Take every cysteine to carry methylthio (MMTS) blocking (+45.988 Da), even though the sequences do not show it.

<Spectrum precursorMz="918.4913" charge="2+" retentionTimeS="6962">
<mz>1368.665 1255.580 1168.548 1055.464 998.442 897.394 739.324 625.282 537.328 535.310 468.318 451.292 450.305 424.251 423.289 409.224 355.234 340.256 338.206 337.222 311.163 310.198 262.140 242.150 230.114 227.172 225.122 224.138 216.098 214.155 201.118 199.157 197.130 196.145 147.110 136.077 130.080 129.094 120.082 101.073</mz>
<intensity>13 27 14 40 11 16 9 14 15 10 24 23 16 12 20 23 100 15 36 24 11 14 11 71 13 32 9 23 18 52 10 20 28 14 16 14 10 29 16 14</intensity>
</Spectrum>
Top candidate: QLLLLSLGTGTNSEFDK, 99%
Formula: C81H134N20O28 | Matched intensity: 66% | Bond coverage: 12 of 16 | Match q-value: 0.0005 | Stretches of unproven order: Q1-L2, G10-T11, S13-F15
Peak annotations: imm F = 120.08, y1 = 147.11, a2 = 214.16, int TN = 216.10, b2-H2O = 224.14, b2-NH3 = 225.12, b2 = 242.15, y2 = 262.14, b3-H2O = 337.22, b3-NH3 = 338.21, b3 = 355.23, b4-H2O = 450.31, b4-NH3 = 451.29, b4 = 468.32, y5 = 625.28, y6 = 739.32, y8 = 897.39, y9 = 998.44, y10 = 1055.46, y11 = 1168.55, y12 = 1255.58, y13 = 1368.67

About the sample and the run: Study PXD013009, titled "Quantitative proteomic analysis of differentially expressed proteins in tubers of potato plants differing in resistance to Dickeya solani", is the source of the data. The origin of the sample is Solanum tuberosum. The sample: material: tuber tissue. Enzyme used for proteolysis: trypsin. Acquisition instrument: Q Exactive.